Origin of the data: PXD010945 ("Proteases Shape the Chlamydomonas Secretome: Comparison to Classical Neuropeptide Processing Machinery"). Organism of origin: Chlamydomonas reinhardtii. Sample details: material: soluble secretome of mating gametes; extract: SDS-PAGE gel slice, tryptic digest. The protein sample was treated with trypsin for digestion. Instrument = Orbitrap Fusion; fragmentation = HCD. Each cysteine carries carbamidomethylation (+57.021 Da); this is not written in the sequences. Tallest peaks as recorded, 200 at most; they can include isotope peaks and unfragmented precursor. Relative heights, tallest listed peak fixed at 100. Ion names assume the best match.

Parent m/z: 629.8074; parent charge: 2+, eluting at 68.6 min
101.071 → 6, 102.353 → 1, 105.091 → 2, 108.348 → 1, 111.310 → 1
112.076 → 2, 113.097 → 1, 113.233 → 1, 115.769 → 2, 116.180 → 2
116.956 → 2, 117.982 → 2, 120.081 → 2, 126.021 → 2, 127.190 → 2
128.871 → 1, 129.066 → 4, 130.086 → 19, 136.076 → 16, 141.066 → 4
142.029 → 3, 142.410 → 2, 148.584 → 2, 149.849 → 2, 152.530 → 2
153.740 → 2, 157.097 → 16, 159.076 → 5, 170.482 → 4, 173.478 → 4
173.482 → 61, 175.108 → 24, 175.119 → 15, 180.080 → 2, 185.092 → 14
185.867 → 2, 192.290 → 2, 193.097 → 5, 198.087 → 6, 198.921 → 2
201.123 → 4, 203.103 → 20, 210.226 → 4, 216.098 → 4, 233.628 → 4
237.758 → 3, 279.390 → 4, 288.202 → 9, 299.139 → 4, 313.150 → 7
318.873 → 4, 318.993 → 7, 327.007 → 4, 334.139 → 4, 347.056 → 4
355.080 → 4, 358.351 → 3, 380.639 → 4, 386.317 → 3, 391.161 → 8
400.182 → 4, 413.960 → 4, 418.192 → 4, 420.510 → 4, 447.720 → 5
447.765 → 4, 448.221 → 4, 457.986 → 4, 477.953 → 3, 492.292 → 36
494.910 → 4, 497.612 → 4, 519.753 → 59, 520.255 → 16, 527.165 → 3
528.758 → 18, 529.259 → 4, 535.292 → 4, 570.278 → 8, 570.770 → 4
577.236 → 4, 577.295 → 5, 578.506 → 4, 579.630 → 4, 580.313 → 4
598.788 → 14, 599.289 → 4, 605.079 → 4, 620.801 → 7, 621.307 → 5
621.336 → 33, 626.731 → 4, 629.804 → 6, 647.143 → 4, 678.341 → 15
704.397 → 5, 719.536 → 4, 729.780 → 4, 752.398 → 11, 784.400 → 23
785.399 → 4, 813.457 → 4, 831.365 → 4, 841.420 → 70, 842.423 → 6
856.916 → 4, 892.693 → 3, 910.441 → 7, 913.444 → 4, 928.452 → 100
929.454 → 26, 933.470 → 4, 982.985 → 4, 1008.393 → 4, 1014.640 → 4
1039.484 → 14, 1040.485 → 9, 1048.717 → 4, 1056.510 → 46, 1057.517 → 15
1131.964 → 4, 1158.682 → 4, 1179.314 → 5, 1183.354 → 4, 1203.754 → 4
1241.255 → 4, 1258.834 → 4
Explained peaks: 175.119 = y1 +R | 288.202 = y2 +L | 492.292 = y4 +GF | 621.336 = y5 +E | 784.400 = y6 +Y | 841.420 = y7 +G | 928.452 = y8 +S | 1056.510 = y9 +Q | 528.758 = y9++ | 203.103 = b2 +TT | 418.192 = b4 +QS | 910.441 = y8-H2O | 1039.484 = y9-NH3 | 519.753 = y9-H2O++ | 570.278 = y10-H2O++ | 570.770 = y10-NH3++ | 185.092 = b2-H2O | 313.150 = b3-H2O | 400.182 = b4-H2O | 175.108 = a2 | 620.801 = p-H2O++ | 629.804 = p++ | 198.087 = int(QS-H2O) | 216.098 = int(QS) | 334.139 = int(EGF) | 101.071 = Imm-Q | 120.081 = Imm-F | 136.076 = Imm-Y | 520.255 = y9-H2O++ isotope | 529.259 = y9++ isotope | 621.307 = p-H2O++ isotope | 785.399 = y6 isotope | 842.423 = y7 isotope | 929.454 = y8 isotope | 1040.485 = y9-NH3 isotope | 1057.517 = y9 isotope
Match: TTQSGYEGFLR
Est. probability: 0.99
PTMs: none
Monoisotopic mass: 1257.5990 Da
Share of listed intensity explained: 60%
Backbone bonds with an ion: 8 of 10
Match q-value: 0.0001
Order not fixed by the main ion series: G8-F9